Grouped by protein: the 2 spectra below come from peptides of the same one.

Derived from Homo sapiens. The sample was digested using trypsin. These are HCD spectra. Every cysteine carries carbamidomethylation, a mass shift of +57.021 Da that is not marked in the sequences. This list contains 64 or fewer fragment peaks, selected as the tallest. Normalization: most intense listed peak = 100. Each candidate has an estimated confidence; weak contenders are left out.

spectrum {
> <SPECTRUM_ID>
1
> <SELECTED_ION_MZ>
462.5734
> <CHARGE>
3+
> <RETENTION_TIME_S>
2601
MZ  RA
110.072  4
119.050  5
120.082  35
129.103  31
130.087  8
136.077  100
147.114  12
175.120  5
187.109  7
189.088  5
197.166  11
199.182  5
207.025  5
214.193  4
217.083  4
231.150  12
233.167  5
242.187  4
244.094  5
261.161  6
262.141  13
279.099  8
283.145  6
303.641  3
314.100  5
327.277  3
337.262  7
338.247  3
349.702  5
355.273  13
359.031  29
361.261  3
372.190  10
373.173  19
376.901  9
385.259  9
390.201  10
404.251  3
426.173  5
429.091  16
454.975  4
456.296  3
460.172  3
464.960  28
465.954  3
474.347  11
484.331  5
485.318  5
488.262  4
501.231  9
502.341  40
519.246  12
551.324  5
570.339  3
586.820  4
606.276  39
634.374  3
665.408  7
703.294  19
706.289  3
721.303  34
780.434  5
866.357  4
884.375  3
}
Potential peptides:
* KILFYDSEQDK (0.99)
Labelled peaks: imm. Y 136.077 | b4+ 502.341 | y5+ 606.276 | imm. F 120.082 | y6+ 721.303 | y1-H2O+ 129.103 | y3-NH3+ 373.173 | y6-H2O+ 703.294 | y2+ 262.141 | b3+ 355.273 | y1+ 147.114 | y4+ 519.246 | a4+ 474.347 | y3+ 390.201 | y3-H2O+ 372.190 | y4-H2O+ 501.231 | y1-NH3+ 130.087 | int(YD) 279.099 | b3-H2O+ 337.262 | b5+ 665.408 | int(LF) 261.161 | int(LF-CO) 233.167 | b6+ 780.434 | b4-H2O+ 484.331 | int(SE-CO) 189.088 | int(QD) 244.094 | b4-NH3+ 485.318 | y7-H2O+ 866.357 | int(SE) 217.083 | b2+ 242.187 | a2+ 214.193 | a3+ 327.277 | y5++ 303.641 | b3-NH3+ 338.247 | y7+ 884.375 | int(DSEQ) 460.172

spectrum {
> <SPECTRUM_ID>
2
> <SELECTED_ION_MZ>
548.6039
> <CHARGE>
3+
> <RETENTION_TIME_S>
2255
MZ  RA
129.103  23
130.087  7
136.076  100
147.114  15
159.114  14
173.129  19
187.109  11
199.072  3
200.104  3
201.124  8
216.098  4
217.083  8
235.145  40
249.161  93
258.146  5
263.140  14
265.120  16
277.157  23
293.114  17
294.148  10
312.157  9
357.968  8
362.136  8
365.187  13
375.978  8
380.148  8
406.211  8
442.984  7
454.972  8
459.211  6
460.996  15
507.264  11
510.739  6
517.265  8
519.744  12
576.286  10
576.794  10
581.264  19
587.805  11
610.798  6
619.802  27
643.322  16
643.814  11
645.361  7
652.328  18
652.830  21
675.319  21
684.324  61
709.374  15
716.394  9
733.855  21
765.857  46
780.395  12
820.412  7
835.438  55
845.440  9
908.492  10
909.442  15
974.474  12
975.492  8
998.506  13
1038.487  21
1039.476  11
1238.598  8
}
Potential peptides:
* IYESIEEAKSEAM(ox)K (0.99)
Labelled peaks: imm. Y 136.076 | a2+ 249.161 | y12++ 684.324 | y13++ 765.857 | y11++ 619.802 | y1-H2O+ 129.103 | b2+ 277.157 | y9+ 1038.487 | y12-CH4SO++ isotope 652.830 | y13-CH4SO++ 733.855 | y12-H2O++ 675.319 | int(SI-CO) 173.129 | y5+ 581.264 | y12-CH4SO++ 652.328 | int(YE) 293.114 | int(YE-CO) 265.120 | y8+ 909.442 | y1+ 147.114 | y3+ 365.187 | y7+ 780.395 | y9++ 519.744 | y11-CH4SO++ 587.805 | y10++ 576.286 | y2+ 294.148 | y8-CH4SO+ 845.440 | y7-CH4SO+ 716.394 | int(YES) 380.148 | int(ES) 217.083 | y11+ 1238.598 | y5-CH4SO+ 517.265 | int(SI) 201.124 | int(YES-H2O) 362.136 | y1-NH3+ 130.087 | y6-CH4SO+ 645.361 | int(ESIE) 459.211 | y11-H2O++ 610.798 | y9-H2O++ 510.739 | int(ES-H2O) 199.072

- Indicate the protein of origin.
  Rho-associated protein kinase 2 (ROCK2, O75116).

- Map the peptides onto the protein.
  IYESIEEAKSEAMK (721-734), KILFYDSEQDK (1181-1191).

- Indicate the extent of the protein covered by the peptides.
  25 of 1388 residues, which is 2%.